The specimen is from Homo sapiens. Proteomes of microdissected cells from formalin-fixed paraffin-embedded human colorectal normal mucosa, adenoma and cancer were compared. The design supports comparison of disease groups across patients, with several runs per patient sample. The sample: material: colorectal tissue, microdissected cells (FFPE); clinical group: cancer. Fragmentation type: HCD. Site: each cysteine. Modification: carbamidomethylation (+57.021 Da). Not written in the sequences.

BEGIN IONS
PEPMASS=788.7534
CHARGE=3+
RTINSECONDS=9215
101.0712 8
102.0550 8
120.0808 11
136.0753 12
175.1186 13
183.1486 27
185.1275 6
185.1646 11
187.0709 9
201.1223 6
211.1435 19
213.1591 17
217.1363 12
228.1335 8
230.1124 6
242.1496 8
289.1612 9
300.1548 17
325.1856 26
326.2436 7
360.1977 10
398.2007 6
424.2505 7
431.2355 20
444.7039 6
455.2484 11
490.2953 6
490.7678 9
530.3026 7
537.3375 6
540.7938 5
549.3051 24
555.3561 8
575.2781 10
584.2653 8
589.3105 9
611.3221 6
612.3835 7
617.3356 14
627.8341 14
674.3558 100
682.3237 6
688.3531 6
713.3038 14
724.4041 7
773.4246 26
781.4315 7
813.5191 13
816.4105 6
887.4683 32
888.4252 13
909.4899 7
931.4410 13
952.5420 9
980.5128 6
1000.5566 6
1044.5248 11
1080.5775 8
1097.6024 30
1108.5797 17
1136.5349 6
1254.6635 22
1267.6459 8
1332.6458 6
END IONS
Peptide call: VLLQTPTQAGEEPLNVGSVAAGGR
How sure: confident, 99%
Precursor error: -2.6 ppm; Source protein: Histidine--tRNA ligase, mitochondrial (HARS2, P49590); Position in protein: 340-363; Protein's organism: Homo sapiens; Neutral mass: 2363.238 Da; Stretches of unproven order: V1-L2, Q4-A9, G10-E12
Explained peaks: immonium Q (101.0712) | immonium E (102.0550) | y1 (175.1186) | int(PL-CO) (183.1486) | a2 (185.1646) | int(GE) (187.0709) | int(PL) (211.1435) | b2 (213.1591) | int(LN) (228.1335) | int(QT) (230.1124) | int(LQ) (242.1496) | y3 (289.1612) | int(TPT) (300.1548) | int(PLN) (325.1856) | b3 (326.2436) | y4 (360.1977) | int(PTQA) (398.2007) | y5 (431.2355) | y6 (530.3026) | b5-H2O (537.3375) | y12-NH3^2 (540.7938) | y12^2 (549.3051) | int(PTQAGE) (584.2653) | y7 (617.3356) | y8 (674.3558) | y9 (773.4246) | y10 (887.4683) | b9 (952.5420) | y11 (1000.5566) | y12-NH3 (1080.5775) | y12 (1097.6024) | b12 (1267.6459)
Likely interfering peptide: VGRPSNIGQAQPIIDQLAEEAR [z=3] - y5 (575.2781) | b6 (611.3221) | b7 (724.4041) | b8 (781.4315) | b9 (909.4899) | y8 (931.4410) | y9 (1044.5248) | b11 (1108.5797) | y11 (1254.6635)